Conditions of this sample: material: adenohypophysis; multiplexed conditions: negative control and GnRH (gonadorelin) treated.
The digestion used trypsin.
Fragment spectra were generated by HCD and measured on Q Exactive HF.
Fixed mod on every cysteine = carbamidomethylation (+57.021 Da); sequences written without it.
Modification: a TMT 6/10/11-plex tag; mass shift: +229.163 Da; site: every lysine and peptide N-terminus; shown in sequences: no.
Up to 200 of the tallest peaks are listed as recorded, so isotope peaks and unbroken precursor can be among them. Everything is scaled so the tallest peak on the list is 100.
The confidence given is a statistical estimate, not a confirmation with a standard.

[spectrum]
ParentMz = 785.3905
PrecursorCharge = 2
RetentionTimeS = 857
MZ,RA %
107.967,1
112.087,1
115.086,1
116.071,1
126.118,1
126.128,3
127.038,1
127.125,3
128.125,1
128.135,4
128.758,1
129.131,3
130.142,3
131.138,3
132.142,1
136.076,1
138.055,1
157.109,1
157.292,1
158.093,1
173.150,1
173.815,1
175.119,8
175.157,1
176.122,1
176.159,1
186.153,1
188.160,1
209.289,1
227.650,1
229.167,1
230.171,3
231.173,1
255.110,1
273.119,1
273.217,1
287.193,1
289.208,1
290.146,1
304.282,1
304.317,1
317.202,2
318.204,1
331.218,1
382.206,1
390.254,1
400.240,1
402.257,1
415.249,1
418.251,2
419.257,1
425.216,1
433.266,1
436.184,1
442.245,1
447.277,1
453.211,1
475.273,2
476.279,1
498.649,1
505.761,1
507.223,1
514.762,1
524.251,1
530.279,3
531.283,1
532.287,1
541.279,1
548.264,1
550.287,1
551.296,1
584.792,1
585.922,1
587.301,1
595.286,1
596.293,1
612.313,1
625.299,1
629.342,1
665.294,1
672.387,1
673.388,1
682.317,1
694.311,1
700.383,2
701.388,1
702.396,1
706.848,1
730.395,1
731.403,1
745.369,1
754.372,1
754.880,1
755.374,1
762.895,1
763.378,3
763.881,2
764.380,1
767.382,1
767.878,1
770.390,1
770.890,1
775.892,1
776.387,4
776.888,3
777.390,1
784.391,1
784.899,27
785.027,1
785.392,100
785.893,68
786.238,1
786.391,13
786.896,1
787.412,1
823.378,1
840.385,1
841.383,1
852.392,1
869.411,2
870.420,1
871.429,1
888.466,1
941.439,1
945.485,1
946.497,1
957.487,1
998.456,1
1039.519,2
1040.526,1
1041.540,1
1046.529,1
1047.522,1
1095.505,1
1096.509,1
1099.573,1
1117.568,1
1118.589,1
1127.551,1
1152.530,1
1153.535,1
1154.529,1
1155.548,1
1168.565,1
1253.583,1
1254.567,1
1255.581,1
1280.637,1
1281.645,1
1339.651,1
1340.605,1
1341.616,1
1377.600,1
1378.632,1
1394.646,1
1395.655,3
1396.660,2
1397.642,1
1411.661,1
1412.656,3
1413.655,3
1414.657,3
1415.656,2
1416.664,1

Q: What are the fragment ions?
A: y1 +R (175.119), y2 +D (290.146), y3 +Y (453.211), y4 +A (524.251), y5 +T (625.299), y6 +G (682.317), y8 +GT (840.385), y9 +T (941.439), y10 +G (998.456), y11 +P (1095.505), y11^2+ (548.264), y12 +G (1152.530), y13 +T (1253.583), b1 +S (317.202), b2 +T (418.251), b3 +G (475.273), b5 +PG (629.342), b6 +T (730.395), b7 +G (787.412), b8 +T (888.466), b9 +G (945.485), b10 +T (1046.529), b11 +A (1117.568), b12 +Y (1280.637), b13 +D (1395.655), y1-H2O (157.109), y1-NH3 (158.093), y2-NH3 (273.119), y3-NH3 (436.184), y4-NH3 (507.223), y6-NH3 (665.294), b2-H2O (400.240), b11-H2O (1099.573), a1 (289.208), a2 (390.254), a3 (447.277), a6 (702.396), prec-H2O^2+ (776.387), prec^2+ (785.392), R-NH3 immonium (112.087), Y immonium (136.076), cleaved tag (230.171), tag reporter (126.118), tag reporter (126.128), tag reporter (127.125), tag reporter (128.125), tag reporter (128.135), tag reporter (129.131), tag reporter (130.142), tag reporter (131.138), tag reporter iso1 (132.142), y1 iso1 (176.122), cleaved tag iso1 (231.173), b1 iso1 (318.204), b2 iso1 (419.257), b3 iso1 (476.279), b6 iso1 (731.403), prec-H2O^2+ iso1 (776.888), prec-H2O^2+ iso2 (777.390), prec^2+ iso1 (785.893), prec^2+ iso2 (786.391), prec^2+ iso3 (786.896), y8 iso1 (841.383), b9 iso1 (946.497), y11 iso1 (1096.509), y12 iso1 (1153.535), y12 iso2 (1154.529), b12 iso1 (1281.645), b13 iso1 (1396.660)

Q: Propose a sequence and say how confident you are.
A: {"STGPGTGTGTAYDR": "99%"}

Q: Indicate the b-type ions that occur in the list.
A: b1, b2, b3, b5, b6, b7, b8, b9, b10, b11, b12 and b13.

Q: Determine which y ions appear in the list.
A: y1, y2, y3, y4, y5, y6, y8, y9, y10, y11, y12 and y13.